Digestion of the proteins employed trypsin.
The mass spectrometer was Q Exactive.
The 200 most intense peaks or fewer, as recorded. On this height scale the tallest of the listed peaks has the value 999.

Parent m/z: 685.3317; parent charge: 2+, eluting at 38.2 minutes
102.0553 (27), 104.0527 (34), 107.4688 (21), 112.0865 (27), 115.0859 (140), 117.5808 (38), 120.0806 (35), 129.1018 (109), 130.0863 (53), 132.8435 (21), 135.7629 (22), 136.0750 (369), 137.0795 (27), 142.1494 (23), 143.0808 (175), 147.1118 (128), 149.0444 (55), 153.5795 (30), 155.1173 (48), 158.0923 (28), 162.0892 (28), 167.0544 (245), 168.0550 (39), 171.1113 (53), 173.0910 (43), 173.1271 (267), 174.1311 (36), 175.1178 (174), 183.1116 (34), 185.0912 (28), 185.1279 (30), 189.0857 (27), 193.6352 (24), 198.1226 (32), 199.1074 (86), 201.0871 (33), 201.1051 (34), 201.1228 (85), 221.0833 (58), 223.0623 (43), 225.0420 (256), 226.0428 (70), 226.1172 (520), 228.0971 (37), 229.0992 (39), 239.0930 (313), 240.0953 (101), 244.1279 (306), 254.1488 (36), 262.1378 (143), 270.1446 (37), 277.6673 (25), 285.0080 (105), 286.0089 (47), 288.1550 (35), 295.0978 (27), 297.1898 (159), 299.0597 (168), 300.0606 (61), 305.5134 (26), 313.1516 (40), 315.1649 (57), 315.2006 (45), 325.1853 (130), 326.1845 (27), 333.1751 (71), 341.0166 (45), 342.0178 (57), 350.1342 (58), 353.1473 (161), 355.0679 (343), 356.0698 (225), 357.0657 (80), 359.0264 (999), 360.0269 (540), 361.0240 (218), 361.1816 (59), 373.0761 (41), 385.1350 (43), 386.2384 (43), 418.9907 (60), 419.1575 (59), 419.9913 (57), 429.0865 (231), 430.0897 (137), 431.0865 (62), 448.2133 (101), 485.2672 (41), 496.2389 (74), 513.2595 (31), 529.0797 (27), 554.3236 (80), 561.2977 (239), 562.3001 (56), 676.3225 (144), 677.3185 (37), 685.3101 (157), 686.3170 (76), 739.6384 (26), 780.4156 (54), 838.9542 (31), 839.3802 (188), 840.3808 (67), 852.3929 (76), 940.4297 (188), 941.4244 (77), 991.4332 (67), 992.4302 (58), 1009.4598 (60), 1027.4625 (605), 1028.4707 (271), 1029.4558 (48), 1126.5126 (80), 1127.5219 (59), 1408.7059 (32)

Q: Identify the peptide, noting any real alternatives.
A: AATVSTYDISGER [high, 99%]

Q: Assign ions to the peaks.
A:
m/z 1027.4625: y9
m/z 226.1172: b3-H2O
m/z 136.0750: Y immonium
m/z 244.1279: b3
m/z 1028.4707: y9 isotope
m/z 561.2977: y5
m/z 940.4297: y8
m/z 839.3802: y7
m/z 143.0808: b2
m/z 175.1178: y1
m/z 676.3225: y6
m/z 115.0859: a2
m/z 325.1853: b4-H2O
m/z 448.2133: y4
m/z 840.3808: y7 isotope
m/z 1009.4598: y9-H2O
m/z 361.1816: y3
m/z 562.3001: y5 isotope
m/z 270.1446: internal TVS-H2O
m/z 288.1550: internal TVS
m/z 513.2595: b6-H2O
m/z 158.0923: y1-NH3
m/z 137.0795: Y immonium isotope
m/z 102.0553: E immonium
m/z 112.0865: R-NH3 immonium

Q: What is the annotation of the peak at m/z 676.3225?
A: m/z 676.3225 is labelled y6, which refers to the last 6 residues (DISGER), charge 1+.